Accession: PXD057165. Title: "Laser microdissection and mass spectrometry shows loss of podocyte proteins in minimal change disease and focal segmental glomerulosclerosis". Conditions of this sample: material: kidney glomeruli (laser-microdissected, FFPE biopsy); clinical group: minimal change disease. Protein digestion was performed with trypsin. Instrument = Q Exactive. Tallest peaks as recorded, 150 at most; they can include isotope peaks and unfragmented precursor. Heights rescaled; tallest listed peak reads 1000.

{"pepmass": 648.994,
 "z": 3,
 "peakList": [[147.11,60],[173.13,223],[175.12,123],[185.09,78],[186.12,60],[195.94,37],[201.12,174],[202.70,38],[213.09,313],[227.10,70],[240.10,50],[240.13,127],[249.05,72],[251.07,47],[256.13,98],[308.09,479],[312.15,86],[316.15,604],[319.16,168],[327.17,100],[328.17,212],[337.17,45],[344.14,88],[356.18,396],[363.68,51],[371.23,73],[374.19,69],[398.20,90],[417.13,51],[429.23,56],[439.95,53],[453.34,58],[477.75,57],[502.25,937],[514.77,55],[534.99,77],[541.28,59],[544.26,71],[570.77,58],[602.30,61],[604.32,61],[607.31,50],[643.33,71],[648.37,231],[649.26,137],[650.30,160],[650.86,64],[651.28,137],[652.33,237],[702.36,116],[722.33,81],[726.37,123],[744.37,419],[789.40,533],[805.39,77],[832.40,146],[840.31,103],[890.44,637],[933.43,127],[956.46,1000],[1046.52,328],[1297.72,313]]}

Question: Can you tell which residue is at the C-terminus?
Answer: It is lysine (K).

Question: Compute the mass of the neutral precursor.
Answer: 1943.960 Da, obtained as 3 × (m/z − 1.00728).

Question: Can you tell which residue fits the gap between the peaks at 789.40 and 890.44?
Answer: Subtraction gives 101.04, which matches the residue mass of threonine (T) (101.05).

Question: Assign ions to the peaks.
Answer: 147.11 y1 +K; 502.25 y4 +PEE; 702.36 y6 +SL; 789.40 y7 +S; 890.44 y8 +T; 374.19 b3 +HVH; 337.17 b6²⁺ +PTT; 744.37 b7 +A; 956.46 b9 +PD; 544.26 y10-NH3²⁺; 356.18 b3-H2O; 328.17 b6-H2O²⁺; 726.37 b7-H2O; 363.68 b7-H2O²⁺; 173.13 int VT-CO; 185.09 int PD-CO; 201.12 int VT; 213.09 int PD; 227.10 int PE; 312.15 int PDV; 316.15 int DVT

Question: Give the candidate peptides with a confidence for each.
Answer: HVHPTTAPDVTSSLPEEK
Confidence: confident, 99%
Close rivals: none found

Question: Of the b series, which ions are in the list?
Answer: b3, b6, b7 and b9.